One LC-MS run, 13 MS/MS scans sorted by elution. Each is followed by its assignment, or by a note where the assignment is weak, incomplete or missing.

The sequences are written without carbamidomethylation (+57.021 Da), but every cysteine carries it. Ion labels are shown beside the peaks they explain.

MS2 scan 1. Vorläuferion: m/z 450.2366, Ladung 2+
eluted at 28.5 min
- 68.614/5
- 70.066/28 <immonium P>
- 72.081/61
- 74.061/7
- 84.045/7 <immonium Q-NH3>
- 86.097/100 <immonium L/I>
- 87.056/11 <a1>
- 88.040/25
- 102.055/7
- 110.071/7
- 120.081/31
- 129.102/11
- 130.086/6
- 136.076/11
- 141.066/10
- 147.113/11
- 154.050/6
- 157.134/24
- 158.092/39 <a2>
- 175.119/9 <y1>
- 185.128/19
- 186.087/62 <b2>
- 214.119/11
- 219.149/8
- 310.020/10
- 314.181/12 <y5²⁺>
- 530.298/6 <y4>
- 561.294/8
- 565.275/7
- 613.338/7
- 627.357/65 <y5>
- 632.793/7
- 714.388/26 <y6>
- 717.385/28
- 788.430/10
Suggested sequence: NASPNQLR, probability 65%
Observed mass: 898.459 Da

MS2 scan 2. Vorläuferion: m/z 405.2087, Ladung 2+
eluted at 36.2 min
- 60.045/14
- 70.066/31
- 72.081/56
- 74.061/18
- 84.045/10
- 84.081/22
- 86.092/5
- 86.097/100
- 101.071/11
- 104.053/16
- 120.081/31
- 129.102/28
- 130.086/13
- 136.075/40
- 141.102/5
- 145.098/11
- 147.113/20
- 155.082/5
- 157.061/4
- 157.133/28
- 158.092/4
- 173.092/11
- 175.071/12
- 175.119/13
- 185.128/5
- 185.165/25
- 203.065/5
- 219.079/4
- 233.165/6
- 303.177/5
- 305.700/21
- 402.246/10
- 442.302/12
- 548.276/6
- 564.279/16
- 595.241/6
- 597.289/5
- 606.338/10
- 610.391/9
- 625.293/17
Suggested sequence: unassigned
Observed mass: 808.403 Da

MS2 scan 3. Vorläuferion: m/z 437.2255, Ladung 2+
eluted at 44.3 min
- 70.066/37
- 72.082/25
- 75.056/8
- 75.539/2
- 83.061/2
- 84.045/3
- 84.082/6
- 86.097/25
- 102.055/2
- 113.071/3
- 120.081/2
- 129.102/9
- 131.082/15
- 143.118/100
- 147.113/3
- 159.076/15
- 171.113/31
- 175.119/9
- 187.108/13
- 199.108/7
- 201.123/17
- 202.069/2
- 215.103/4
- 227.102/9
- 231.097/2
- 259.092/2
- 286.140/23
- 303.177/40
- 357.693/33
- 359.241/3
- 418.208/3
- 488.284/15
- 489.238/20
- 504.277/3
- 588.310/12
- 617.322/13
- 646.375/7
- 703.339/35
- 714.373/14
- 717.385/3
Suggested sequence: unidentified
Observed mass: 872.436 Da

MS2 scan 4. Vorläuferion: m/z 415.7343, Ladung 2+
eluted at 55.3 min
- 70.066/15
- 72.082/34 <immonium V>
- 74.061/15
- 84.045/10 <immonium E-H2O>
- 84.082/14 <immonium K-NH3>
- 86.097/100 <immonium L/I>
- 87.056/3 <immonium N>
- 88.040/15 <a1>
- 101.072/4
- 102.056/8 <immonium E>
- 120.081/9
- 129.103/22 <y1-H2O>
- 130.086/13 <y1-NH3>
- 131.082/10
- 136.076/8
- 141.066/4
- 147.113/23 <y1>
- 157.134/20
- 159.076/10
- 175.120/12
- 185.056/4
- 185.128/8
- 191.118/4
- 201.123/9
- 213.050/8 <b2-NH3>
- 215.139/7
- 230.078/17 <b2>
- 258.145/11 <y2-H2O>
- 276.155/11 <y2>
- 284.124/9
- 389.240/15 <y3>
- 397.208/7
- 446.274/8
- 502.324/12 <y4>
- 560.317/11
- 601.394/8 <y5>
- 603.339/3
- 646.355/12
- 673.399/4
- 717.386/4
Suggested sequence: DNVLIEK, probability 90%
Bonds covered: 5 of 6; Observed mass: 829.454 Da

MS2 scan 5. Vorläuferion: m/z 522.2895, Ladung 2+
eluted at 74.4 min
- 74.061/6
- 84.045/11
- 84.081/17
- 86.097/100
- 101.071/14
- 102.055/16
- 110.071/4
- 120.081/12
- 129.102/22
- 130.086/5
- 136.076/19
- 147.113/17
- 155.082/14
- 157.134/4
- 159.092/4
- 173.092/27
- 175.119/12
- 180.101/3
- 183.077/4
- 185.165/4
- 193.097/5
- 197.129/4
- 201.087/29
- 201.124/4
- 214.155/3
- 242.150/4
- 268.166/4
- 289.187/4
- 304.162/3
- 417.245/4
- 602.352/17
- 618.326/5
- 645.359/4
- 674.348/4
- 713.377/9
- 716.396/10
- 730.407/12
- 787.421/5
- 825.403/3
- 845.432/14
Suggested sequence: none found
Observed mass: 1042.564 Da

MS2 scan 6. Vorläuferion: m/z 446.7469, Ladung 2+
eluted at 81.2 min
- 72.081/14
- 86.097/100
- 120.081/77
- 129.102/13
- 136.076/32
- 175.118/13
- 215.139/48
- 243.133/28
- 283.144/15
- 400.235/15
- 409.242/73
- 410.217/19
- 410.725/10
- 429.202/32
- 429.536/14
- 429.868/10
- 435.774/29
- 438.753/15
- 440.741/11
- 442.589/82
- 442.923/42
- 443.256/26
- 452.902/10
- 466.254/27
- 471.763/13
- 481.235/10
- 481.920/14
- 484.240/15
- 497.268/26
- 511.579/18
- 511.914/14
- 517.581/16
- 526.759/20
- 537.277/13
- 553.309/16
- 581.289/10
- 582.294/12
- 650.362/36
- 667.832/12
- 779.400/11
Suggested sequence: no peptide assigned
Observed mass: 891.479 Da

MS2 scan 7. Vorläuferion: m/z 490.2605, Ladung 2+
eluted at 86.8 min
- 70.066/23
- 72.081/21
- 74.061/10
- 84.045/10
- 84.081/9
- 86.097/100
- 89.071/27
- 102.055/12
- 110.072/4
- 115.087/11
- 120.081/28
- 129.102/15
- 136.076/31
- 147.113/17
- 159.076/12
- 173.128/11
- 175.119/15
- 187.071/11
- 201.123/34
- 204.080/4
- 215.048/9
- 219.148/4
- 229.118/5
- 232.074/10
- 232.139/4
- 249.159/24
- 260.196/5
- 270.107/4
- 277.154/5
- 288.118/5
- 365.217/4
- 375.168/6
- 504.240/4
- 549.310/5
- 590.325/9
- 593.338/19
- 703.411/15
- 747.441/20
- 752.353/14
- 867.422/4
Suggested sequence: no peptide assigned
Observed mass: 978.506 Da

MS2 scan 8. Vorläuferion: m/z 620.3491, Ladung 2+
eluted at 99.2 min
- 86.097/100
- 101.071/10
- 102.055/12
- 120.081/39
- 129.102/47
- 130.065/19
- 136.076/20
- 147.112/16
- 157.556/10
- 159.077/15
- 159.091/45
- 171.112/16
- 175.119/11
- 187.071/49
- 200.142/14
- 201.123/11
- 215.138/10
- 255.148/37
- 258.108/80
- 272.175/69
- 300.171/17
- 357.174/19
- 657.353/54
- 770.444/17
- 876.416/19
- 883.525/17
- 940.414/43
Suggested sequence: unidentified
Observed mass: 1238.684 Da

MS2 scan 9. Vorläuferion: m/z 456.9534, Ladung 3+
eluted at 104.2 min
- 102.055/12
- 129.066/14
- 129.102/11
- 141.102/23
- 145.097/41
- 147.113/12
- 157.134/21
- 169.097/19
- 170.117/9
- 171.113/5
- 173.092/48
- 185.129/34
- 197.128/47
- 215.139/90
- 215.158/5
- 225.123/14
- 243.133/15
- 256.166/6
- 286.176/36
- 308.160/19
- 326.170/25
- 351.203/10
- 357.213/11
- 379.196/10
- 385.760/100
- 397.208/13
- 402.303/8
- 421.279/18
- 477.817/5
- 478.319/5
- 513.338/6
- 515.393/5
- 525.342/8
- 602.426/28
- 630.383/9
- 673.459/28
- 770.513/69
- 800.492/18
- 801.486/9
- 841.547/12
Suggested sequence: none found
Observed mass: 1367.838 Da

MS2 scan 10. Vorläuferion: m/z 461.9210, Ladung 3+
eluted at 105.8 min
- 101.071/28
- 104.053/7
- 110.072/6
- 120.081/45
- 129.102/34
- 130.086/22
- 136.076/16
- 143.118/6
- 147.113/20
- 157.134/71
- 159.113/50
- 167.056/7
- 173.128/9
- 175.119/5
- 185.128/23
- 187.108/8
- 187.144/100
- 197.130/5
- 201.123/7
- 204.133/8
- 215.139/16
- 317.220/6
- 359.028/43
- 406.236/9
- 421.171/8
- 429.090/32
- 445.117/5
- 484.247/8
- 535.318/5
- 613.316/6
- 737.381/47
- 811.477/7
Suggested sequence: no confident match
Observed mass: 1382.741 Da

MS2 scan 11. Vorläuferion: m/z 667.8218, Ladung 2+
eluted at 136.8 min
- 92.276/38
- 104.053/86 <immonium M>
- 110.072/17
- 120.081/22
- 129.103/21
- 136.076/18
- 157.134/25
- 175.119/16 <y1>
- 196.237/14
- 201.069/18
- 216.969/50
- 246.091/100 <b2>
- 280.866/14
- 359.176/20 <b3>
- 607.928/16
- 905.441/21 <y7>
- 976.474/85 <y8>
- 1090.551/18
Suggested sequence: MNIADEEILMR, probability 75%
Observed mass: 1333.629 Da

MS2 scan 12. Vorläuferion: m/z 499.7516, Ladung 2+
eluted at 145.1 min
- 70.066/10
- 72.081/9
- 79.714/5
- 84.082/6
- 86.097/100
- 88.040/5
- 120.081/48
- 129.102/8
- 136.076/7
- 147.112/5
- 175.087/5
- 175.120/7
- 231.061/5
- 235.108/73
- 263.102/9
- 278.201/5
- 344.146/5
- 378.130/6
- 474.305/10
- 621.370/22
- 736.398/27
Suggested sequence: not identified
Observed mass: 997.489 Da

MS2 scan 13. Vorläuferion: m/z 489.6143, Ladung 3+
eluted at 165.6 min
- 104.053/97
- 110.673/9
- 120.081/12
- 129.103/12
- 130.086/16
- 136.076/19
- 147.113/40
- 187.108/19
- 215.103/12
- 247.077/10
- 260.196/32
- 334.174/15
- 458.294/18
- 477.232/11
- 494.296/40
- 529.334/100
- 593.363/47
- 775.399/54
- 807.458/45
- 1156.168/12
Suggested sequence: unknown
Observed mass: 1465.821 Da

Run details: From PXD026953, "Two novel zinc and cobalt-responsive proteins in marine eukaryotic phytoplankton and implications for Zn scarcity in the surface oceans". Recorded for this sample: organism: Thalassiosira pseudonana; strain: CCMP1335; material: whole cells; treatment: zinc added (no cobalt); time: log phase; medium: EDTA-buffered trace metal seawater medium. For digestion, trypsin was used. Spectrometer: Q Exactive.